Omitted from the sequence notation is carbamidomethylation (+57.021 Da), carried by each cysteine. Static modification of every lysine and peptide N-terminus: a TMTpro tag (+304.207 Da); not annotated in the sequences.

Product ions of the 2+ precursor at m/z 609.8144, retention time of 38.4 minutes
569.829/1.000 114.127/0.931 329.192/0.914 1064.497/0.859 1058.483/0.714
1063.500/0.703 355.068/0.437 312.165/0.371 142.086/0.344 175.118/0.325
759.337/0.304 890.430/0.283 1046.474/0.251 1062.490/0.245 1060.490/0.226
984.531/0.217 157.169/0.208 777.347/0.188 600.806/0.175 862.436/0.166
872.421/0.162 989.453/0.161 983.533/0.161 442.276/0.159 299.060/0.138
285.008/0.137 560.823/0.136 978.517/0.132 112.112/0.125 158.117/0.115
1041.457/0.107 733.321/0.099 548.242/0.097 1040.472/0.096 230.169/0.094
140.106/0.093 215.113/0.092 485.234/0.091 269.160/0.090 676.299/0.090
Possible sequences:
* Y[Phospho]QTLPGR: 0.99
Mods: phosphorylation on Y1
Theoretical neutral mass: 1217.6130 Da
Mass error: +1.0 ppm
Matched intensity: 31%
Cleavages seen: 5 of 6
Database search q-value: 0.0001
Source protein: Pleckstrin homology domain-containing family A member 7 (PLEKHA7, Q6IQ23)
Stretches of unproven order: P5-G6
Ions assigned:
y1 175.118
y2-NH3 215.113
y3-NH3 312.165
y3 329.192
y4 442.276
b1 548.242
precursor-H3PO4^2+ 560.823
precursor-H2O^2+ 600.806
b2 676.299
b3-H2O 759.337
b3 777.347
a4 862.436
b4-H2O 872.421
b4 890.430

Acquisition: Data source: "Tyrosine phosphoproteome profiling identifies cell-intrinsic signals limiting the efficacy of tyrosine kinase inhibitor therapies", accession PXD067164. The sample was obtained from Homo sapiens. Sample conditions: material: cultured cancer cells; medium: RPMI-1640 with 10% FBS; extract: phosphotyrosine peptide immunoprecipitation then Fe-NTA enrichment. Peptides were produced with trypsin as the protease. The measurements used Orbitrap Exploris 480 as the mass spectrometer and HCD for fragmentation.